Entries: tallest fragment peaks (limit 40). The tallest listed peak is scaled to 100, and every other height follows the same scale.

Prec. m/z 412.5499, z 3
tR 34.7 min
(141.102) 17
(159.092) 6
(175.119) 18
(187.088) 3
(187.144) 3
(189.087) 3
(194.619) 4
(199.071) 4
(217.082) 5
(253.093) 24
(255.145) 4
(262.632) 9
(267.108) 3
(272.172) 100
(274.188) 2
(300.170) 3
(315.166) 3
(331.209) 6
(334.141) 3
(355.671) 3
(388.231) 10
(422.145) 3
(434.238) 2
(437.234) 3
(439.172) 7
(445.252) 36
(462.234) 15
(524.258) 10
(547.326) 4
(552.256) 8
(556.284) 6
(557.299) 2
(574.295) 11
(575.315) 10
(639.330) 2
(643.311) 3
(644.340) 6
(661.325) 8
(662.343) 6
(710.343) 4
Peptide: KGEFLSEGGGVR (prob. 99%)
Formula: C53H86N16O18
Precursor error: -2.2 ppm
Share of listed intensity explained: 40%
Bonds covered: 9 of 11
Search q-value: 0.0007
Precursor neutral mass: 1234.628 Da
Specificity: one end was not made by the enzyme
Residues the ladder does not order: K1-E3
Ions assigned:
mz,ion
175.119,y1+
274.188,y2+
331.209,y3+
388.231,y4+
194.619,y4++
445.252,y5+
574.295,y6+
661.325,y7+
315.166,b3+
462.234,b4+
575.315,b5+
662.343,b6+
556.284,y6-H2O+
643.311,y7-H2O+
644.340,b6-H2O+
434.238,a4+
547.326,a5+
334.141,internal GEF

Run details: The sample was prepared from Mus musculus. Recorded for this sample: genotype: wild type; material: platelet releasate; treatment: thrombin 0.5 U/ml; time: 5 min; sex: male. The peptides result from digestion with trypsin. These are HCD spectra acquired on Q Exactive HF.